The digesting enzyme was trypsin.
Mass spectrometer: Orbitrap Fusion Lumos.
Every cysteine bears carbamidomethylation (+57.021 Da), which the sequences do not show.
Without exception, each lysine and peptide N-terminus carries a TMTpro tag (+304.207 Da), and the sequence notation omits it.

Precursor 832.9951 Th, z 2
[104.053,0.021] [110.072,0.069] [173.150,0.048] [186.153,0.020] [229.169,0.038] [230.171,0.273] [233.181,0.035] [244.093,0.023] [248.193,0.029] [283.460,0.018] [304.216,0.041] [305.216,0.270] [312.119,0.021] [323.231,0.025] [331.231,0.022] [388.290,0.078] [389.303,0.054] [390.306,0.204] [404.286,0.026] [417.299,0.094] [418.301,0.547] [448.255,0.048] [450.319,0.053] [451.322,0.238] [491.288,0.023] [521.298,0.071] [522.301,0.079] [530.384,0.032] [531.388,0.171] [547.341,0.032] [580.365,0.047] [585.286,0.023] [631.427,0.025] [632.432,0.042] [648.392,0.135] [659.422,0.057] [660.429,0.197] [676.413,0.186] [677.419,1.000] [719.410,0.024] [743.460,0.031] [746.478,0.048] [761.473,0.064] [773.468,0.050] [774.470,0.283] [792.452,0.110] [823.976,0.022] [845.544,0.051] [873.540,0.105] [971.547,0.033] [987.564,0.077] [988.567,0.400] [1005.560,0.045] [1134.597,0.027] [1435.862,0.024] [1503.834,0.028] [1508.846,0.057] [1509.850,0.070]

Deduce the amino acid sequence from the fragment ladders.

The precursor at m/z 832.9951 with charge 2+ has a neutral mass of 1663.976 Da.

Starting from water plus a proton (19.018), the y series reads from the C-terminus:
y1 451.322: +432.304 = K(+304.21)
y2 580.365: +129.043 = E
y3 677.419: +97.054 = P
y4 792.452: +115.033 = D
y6 1005.560: +213.108 = tentatively G + R, or N + V, order unknown
y7 1134.597: +129.037 = E
Last y -> MH+ (whole peptide): 530.39 = perhaps L/I + L/I, after taking off the terminal +304.21

Reading from the N-terminal end, the b series starts at a proton (1.007):
b1 418.301: +417.294 = L/I with the terminal +304.21
b2 531.388: +113.087 = L/I
b3 660.429: +129.041 = E
b4 774.470: +114.041 = N
b5 873.540: +99.070 = V
b6 988.567: +115.027 = D
Remainder from the last b ion to MH+ minus water: 658.41 = an unassigned stretch

For the matched peptide, LIENVDPEK, the calculated mass is 1663.964 Da. Note that the steps do not separate L from I.

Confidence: 0.99
Matched peaks: {"internal EN": 244.093, "cleaved tag": 305.216, "a1": 390.306, "b1": 418.301, "y1": 451.322, "b2": 531.388, "y2": 580.365, "a3": 632.432, "b3": 660.429, "y3": 677.419, "a4": 746.478, "b4": 774.470, "y4": 792.452, "a5": 845.544, "b5": 873.540, "b6-NH3": 971.547, "b6": 988.567, "y6": 1005.560, "y7": 1134.597}